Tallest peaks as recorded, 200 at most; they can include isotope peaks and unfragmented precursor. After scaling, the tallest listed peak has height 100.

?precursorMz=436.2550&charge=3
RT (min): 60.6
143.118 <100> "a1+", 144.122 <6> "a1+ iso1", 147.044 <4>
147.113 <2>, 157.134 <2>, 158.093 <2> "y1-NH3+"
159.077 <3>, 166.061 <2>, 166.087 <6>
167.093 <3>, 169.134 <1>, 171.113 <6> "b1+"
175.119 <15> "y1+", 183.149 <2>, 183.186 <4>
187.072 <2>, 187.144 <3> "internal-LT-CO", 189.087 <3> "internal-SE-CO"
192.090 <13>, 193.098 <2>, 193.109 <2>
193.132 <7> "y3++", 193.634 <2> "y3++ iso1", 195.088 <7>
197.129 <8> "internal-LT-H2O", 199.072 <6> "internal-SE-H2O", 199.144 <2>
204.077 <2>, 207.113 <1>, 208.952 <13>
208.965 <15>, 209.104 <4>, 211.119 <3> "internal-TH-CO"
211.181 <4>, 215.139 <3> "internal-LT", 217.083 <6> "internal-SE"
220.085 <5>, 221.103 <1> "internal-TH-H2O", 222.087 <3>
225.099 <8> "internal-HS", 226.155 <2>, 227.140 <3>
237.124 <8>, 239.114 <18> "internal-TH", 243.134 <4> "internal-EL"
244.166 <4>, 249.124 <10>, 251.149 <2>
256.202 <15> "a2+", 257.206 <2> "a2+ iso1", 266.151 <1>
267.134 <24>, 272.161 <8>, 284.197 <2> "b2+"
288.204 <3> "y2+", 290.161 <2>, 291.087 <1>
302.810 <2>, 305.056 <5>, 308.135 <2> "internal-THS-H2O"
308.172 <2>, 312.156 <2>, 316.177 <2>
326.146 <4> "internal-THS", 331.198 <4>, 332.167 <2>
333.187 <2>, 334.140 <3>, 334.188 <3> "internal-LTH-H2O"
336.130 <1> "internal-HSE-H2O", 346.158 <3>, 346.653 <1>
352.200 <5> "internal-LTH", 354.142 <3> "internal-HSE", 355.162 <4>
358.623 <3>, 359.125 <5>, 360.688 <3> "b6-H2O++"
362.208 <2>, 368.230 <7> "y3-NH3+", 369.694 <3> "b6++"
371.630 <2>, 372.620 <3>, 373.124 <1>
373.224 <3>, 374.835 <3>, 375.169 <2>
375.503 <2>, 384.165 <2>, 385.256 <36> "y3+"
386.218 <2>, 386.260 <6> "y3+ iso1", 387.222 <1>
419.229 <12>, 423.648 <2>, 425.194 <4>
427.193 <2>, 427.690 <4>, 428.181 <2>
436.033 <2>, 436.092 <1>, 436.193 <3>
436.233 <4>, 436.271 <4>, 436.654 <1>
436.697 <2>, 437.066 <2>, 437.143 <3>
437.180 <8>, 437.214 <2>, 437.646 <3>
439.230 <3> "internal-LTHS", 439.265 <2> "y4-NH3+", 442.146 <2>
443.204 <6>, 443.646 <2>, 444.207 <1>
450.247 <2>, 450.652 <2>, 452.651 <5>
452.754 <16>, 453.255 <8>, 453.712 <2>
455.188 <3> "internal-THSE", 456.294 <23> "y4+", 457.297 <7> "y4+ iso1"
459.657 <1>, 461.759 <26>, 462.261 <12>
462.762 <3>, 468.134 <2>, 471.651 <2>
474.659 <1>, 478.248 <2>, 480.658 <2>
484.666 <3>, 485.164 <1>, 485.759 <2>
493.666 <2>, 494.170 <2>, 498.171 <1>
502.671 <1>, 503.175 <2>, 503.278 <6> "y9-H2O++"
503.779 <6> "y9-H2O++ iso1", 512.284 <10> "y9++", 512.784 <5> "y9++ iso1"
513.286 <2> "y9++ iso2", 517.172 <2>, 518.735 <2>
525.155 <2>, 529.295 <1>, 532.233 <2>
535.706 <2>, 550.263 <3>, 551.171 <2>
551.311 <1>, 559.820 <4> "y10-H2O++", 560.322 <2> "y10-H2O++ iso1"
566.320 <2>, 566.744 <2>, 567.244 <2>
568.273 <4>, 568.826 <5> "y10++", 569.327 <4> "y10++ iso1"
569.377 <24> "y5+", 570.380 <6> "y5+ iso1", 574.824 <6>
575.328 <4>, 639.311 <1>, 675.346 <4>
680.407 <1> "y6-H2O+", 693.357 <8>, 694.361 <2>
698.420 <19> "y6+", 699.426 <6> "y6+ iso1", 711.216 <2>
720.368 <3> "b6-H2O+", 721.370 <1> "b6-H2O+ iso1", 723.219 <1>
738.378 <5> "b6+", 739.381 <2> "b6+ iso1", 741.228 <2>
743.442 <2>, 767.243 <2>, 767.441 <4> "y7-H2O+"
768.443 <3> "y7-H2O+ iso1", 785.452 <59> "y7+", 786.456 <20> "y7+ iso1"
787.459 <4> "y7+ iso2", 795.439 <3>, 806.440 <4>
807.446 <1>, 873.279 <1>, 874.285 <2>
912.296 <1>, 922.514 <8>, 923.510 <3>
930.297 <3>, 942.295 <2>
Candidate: [Carbamidomethyl]-ILTHSELAPLR (very likely, 85%) / none of these (long shot, 15%)
Modified residues: carbamidomethylation on the N-terminus
Calculated mass: 1305.7405 Da
Bonds covered: 9 of 10
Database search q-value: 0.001
Taxon: Mus musculus
Neutral mass: 1305.743 Da

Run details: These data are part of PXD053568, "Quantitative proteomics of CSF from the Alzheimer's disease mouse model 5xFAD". This sample is of Mus musculus origin. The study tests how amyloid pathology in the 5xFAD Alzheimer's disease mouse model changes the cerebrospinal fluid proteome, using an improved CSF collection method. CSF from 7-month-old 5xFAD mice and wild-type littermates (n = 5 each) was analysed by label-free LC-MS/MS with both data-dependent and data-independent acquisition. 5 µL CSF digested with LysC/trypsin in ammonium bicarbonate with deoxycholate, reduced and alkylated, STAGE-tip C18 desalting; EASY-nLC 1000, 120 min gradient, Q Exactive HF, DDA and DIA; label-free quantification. Recorded for this sample: material: cerebrospinal fluid. The proteins underwent trypsin digestion. Which instrument and fragmentation? Q Exactive HF and HCD.